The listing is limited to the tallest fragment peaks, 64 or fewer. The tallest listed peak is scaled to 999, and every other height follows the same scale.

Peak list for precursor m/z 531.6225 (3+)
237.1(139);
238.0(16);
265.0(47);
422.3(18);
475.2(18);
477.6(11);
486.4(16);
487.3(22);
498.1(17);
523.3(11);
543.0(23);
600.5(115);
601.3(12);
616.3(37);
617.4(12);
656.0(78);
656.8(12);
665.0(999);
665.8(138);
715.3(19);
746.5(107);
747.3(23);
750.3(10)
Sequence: TYEDIQKVEVQLK, 99%
Formula: C71H117N17O24 | Theoretical neutral mass: 1591.8457 Da | Explained intensity: 84% | Backbone bonds with an ion: 7 of 12 | Neutral mass: 1591.846 Da | Stretches of unproven order: I5-Q6, K7-V8, V10-K13
Peak annotations: 237.1 is a2, 265.0 is b2, 487.3 is y4, 543.0 is y9++, 600.5 is y10++, 616.3 is y5, 617.4 is y5 iso1, 656.0 is y11-H2O++, 665.0 is y11++, 746.5 is y12++, 750.3 is b6

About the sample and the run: enzyme=trypsin. Spectra were acquired by CID fragmentation; the instrument was LTQ Orbitrap Velos. Fragment masses are of low resolution, good to about 0.5 m/z.